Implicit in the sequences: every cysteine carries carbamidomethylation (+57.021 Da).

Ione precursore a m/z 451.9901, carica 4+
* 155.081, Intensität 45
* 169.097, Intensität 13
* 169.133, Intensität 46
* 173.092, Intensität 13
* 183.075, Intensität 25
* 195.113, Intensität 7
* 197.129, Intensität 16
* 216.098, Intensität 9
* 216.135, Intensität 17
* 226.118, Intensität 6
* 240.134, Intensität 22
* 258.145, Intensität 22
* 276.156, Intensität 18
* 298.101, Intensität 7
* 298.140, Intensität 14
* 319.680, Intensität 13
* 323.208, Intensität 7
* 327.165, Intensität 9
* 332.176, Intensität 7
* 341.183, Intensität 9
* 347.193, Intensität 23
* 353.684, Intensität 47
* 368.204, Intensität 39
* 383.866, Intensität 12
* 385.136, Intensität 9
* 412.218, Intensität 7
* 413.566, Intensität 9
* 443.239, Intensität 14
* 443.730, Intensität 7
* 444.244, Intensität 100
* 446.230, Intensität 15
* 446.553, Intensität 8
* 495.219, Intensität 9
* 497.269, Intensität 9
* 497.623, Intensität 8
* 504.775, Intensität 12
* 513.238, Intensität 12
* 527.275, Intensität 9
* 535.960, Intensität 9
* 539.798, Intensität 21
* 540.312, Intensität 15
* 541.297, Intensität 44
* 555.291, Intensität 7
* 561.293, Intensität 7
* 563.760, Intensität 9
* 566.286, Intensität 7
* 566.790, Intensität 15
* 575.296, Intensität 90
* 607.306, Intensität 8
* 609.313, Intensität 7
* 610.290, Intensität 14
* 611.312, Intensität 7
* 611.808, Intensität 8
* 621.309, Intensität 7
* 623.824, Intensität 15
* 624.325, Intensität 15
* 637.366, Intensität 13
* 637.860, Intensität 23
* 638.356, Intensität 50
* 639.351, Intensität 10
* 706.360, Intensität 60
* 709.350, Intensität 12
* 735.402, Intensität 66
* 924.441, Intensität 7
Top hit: EADSKPVSQKPPPPAEK
P(correct): 99%
Calculated mass: 1803.9367 Da | Precursor error: -3.0 ppm | Intensity explained: 65% | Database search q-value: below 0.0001 | Residues the ladder does not order: E1-K5, P6-V7, S8-K10, E16-K17
Ion assignments:
* 155.081, Intensität 45 "none"
* 169.097, Intensität 13 "int(PA)"
* 169.133, Intensität 46 "int(PV-CO)"
* 173.092, Intensität 13 "a2"
* 183.075, Intensität 25 "b2-H2O"
* 195.113, Intensität 7 "int(PP)"
* 197.129, Intensität 16 "int(PV)"
* 216.098, Intensität 9 "int(SQ)"
* 216.135, Intensität 17 "int(SK)"
* 226.118, Intensität 6 "none"
* 240.134, Intensität 22 "none"
* 258.145, Intensität 22 "y2-H2O"
* 276.156, Intensität 18 "y2"
* 298.101, Intensität 7 "b3-H2O"
* 298.140, Intensität 14 "int(PAE)"
* 319.680, Intensität 13 "y6 2+"
* 323.208, Intensität 7 "int(KPP)"
* 327.165, Intensität 9 "none"
* 332.176, Intensität 7 "none"
* 341.183, Intensität 9 "none"
* 347.193, Intensität 23 "y3"
* 353.684, Intensität 47 "none"
* 368.204, Intensität 39 "y7 2+"
* 383.866, Intensität 12 "none"
* 385.136, Intensität 9 "b4-H2O"
* 412.218, Intensität 7 "int(PVSQ)"
* 413.566, Intensität 9 "none"
* 443.239, Intensität 14 "none"
* 443.730, Intensität 7 "none"
* 444.244, Intensität 100 "y4"
* 446.230, Intensität 15 "none"
* 446.553, Intensität 8 "none"
* 495.219, Intensität 9 "none"
* 497.269, Intensität 9 "none"
* 497.623, Intensität 8 "none"
* 504.775, Intensität 12 "none"
* 513.238, Intensität 12 "none"
* 527.275, Intensität 9 "none"
* 535.960, Intensität 9 "none"
* 539.798, Intensität 21 "y10 2+"
* 540.312, Intensität 15 "int(PVSQK)"
* 541.297, Intensität 44 "y5"
* 555.291, Intensität 7 "none"
* 561.293, Intensität 7 "none"
* 563.760, Intensität 9 "none"
* 566.286, Intensität 7 "none"
* 566.790, Intensität 15 "none"
* 575.296, Intensität 90 "b11-H2O 2+"
* 607.306, Intensität 8 "none"
* 609.313, Intensität 7 "none"
* 610.290, Intensität 14 "b6-H2O"
* 611.312, Intensität 7 "none"
* 611.808, Intensität 8 "none"
* 621.309, Intensität 7 "none"
* 623.824, Intensität 15 "b12-H2O 2+"
* 624.325, Intensität 15 "b12-NH3 2+"
* 637.366, Intensität 13 "int(PVSQKP)"
* 637.860, Intensität 23 "y12 2+"
* 638.356, Intensität 50 "y6"
* 639.351, Intensität 10 "none"
* 706.360, Intensität 60 "none"
* 709.350, Intensität 12 "b7-H2O"
* 735.402, Intensität 66 "y7"
* 924.441, Intensität 7 "b9-H2O"

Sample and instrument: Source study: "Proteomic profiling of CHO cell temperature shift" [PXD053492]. The sample comes from Cricetulus griseus. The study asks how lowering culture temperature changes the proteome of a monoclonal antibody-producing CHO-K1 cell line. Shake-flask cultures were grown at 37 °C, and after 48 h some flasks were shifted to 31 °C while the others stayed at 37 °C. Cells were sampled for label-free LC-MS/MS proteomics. Experimental condition: strain: CHO-K1 (monoclonal antibody producing); material: cells; medium: SFM-II; treatment: temperature shift to 31 °C. Enzyme: trypsin. Which instrument and fragmentation? Orbitrap Eclipse and HCD.